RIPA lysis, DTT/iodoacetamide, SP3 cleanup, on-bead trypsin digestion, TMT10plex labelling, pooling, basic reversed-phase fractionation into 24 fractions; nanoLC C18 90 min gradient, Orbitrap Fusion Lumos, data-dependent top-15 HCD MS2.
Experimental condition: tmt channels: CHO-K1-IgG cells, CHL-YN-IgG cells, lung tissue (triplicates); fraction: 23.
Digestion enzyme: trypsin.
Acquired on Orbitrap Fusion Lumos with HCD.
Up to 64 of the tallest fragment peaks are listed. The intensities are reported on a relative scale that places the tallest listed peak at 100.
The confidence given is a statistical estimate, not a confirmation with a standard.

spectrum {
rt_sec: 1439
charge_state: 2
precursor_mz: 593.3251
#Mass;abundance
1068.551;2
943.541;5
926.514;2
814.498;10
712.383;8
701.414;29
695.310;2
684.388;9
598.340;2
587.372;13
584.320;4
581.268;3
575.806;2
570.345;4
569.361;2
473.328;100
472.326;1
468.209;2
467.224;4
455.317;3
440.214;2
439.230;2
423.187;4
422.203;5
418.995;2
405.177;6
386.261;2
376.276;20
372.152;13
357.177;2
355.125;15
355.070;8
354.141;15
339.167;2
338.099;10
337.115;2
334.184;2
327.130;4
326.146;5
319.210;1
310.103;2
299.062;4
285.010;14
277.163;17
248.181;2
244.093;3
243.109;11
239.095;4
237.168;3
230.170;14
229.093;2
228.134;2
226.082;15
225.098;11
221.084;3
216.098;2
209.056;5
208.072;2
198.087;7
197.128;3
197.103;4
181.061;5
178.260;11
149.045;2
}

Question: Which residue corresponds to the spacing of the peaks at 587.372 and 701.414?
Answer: The difference is 114.042, which corresponds to asparagine (N), residue mass 114.043.

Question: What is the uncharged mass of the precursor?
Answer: 1184.636 Da, found by subtracting 1.00728 from the m/z and multiplying the difference by 2.

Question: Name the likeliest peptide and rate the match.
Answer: QNEINNPK[TMT6plex] [0.99]

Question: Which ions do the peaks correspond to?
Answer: 216.098 internal NE-CO, 225.098 b(2)-H2O, 226.082 b(2)-NH3, 228.134 internal IN, 229.093 internal NN, 230.170 cleaved tag, 243.109 b(2), 244.093 internal NE, 326.146 internal NNP, 339.167 internal NEI-H2O, 354.141 b(3)-H2O, 355.125 b(3)-NH3, 357.177 internal NEI, 372.152 b(3), 376.276 y(1), 439.230 internal INNP, 455.317 y(2)-H2O, 467.224 b(4)-H2O, 468.209 b(4)-NH3, 473.328 y(2), 569.361 y(3)-H2O, 570.345 y(3)-NH3, 581.268 b(5)-H2O, 584.320 p-H2O²⁺, 587.372 y(3), 684.388 y(4)-NH3, 695.310 b(6)-H2O, 701.414 y(4), 814.498 y(5), 926.514 y(6)-NH3, 943.541 y(6)

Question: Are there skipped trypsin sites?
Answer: No missed sites.